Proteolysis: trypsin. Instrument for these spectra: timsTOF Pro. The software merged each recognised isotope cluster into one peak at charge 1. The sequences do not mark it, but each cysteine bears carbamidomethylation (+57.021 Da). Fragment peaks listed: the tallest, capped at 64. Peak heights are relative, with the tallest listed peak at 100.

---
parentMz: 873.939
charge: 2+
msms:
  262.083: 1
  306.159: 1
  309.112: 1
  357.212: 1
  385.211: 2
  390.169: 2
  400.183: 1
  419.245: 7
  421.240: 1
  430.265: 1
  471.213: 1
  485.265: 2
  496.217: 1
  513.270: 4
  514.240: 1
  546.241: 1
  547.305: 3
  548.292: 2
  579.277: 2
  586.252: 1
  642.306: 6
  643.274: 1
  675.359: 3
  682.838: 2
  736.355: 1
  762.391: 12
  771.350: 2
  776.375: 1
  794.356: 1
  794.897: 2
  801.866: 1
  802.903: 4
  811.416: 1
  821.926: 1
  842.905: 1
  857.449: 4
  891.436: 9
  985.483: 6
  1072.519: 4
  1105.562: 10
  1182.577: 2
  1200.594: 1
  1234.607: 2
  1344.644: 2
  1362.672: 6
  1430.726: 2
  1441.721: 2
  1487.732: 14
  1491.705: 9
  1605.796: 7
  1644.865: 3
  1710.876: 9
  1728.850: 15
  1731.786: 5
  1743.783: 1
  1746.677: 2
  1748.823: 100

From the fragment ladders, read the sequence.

The neutral mass is 1745.863 Da for the 2+ precursor at m/z 873.939.

The y ions, taken from the C-terminus, build up from water plus a proton (19.018):
y2 306.159: +287.141 = perhaps M + R, or T + W (order unknown)
y3 419.245: +113.086 = L/I
y4 547.305: +128.060 = Q
y5 675.359: +128.054 = Q
y6 762.391: +87.032 = S
y7 891.436: +129.045 = E
y? 1105.562: +214.126 = perhaps L/I + T (order unknown)
y? 1234.607: +129.045 = E
y? 1362.672: +128.065 = Q
y? 1491.705: +129.033 = E
Delta (MH+ - last y): 255.17 = perhaps R + V (order unknown)

In the b series, reading runs from the N-terminus and begins at a proton (1.007):
b? 385.211: +384.204 = a gap of unknown composition
b? 513.270: +128.059 = Q
b? 642.306: +129.036 = E
b? 985.483: +343.177 = a gap of unknown composition
b? 1072.519: +87.036 = S
b? 1200.594: +128.075 = Q
b? 1441.721: +241.127 = perhaps L/I + Q (order unknown)
Subtract the last b ion from the whole peptide (MH+, less water): 287.14 = perhaps M + R, or T + W (order unknown)

Putting the steps together: [255.17 Da]EQE[214.126 Da]ESQQL[287.141 Da]. This is not a full sequence. Leu and Ile weigh the same, so both are written L.

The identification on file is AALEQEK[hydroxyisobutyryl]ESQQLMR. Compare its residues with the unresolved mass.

Gap 255.17 -> AAL (255.158)
Gap 214.126 -> K[hydroxyisobutyryl] (214.132)
Gap 287.141 -> MR (287.142)
Whole peptide: calculated 1745.862 Da, measured 1745.863.

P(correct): 90%
Annotated peaks: y(2) (306.16), a(4) (357.21), b(4) (385.21), y(3) (419.25), b(5) (513.27), y(4) (547.31), b(6) (642.31), y(5) (675.36), y(6) (762.39), y(12)^2+ (802.90), y(7) (891.44), b(8) (985.48), b(9) (1072.52), y(8) (1105.56), b(10)-H2O (1182.58), b(10) (1200.59), y(9) (1234.61), y(10)-H2O (1344.64), y(10) (1362.67), b(12) (1441.72), y(11) (1491.71)